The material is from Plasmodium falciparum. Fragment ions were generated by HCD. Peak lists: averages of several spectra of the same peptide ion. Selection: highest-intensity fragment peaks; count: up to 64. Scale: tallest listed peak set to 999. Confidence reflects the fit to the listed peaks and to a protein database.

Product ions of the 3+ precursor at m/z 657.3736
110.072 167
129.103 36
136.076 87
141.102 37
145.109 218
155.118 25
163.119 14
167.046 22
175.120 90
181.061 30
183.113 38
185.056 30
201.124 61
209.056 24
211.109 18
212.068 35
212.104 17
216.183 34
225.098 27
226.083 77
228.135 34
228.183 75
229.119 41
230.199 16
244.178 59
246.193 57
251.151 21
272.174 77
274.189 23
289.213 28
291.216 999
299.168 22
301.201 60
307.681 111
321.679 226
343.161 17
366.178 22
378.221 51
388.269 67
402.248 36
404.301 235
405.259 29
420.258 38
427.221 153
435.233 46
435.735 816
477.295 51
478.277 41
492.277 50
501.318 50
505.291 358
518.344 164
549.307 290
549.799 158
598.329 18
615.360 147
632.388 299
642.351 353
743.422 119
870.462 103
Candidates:
* (itraq4)-VFNHLDINLQNNIK(itraq4) (confidence 0.99)
Chemical formula: C83[13C]6H144N24[15N]2O24
Calculated mass: 1969.0989 Da
Explained intensity: 73%
Bonds covered: 10 of 13
Order not fixed by the main ion series: F2-N3, N8-Q10
Fragment matches: 110.07 (imm H); 145.11 (tag ion); 201.12 (internal LD-28); 216.18 (a(1)); 228.14 (internal IN); 229.12 (internal LD); 244.18 (b(1)); 251.15 (internal HL); 274.19 (y(1)-17); 291.22 (y(1)); 321.68 (b(4)^2); 343.16 (internal DIN); 366.18 (internal HLD); 378.22 (b(5)^2); 404.30 (y(2)); 427.22 (b(6)-17^2); 435.74 (b(6)^2); 477.30 (a(3)); 492.28 (b(7)^2); 501.32 (y(3)-17); 505.29 (b(3)); 518.34 (y(3)); 615.36 (y(4)-17); 632.39 (y(4)); 642.35 (b(4)); 743.42 (y(5)-17); 870.46 (b(6))